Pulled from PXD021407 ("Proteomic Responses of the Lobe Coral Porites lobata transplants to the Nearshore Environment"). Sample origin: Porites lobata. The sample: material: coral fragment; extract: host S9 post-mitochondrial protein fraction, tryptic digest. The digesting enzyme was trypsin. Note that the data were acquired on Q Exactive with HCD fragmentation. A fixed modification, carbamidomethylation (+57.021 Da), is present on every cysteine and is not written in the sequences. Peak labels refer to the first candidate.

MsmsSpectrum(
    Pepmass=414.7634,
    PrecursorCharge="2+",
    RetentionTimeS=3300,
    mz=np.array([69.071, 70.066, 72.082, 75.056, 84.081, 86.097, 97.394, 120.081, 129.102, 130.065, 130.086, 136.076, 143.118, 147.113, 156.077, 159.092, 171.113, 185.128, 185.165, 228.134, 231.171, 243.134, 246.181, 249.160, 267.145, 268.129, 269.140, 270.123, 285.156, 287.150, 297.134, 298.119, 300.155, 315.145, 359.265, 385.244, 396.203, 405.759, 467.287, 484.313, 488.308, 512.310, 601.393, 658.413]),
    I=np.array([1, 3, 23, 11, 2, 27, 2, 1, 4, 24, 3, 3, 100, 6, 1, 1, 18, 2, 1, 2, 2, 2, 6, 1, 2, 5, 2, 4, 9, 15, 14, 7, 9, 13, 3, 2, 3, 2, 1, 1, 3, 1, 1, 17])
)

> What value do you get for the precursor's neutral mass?
It comes to 827.512 Da, via (m/z − 1.00728) × 2.

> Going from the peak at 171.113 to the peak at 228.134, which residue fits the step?
Subtraction gives 57.021, which matches the residue mass of glycine (G) (57.021).

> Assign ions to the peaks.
{"y1 +K": 147.11, "y2 +V": 246.18, "y3 +L": 359.27, "y4 +E": 488.31, "y5 +L": 601.39, "y6 +G": 658.41, "b2 +GI": 171.11, "b3 +G": 228.13, "y1-H2O": 129.10, "y1-NH3": 130.09, "a2": 143.12, "prec-H2O++": 405.76, "int. LE": 243.13, "int. GLE": 300.16, "imm V": 72.08, "imm K-NH3": 84.08, "imm L/I": 86.10}

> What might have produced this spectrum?
GIGLELVK [confident]

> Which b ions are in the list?
b2 and b3.

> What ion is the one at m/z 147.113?
m/z: 147.113 | Ion: y1 | Description: the last residue (K), charge 1+

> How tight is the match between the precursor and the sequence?
Error +0.7 ppm vs. calculated m/z 414.7631.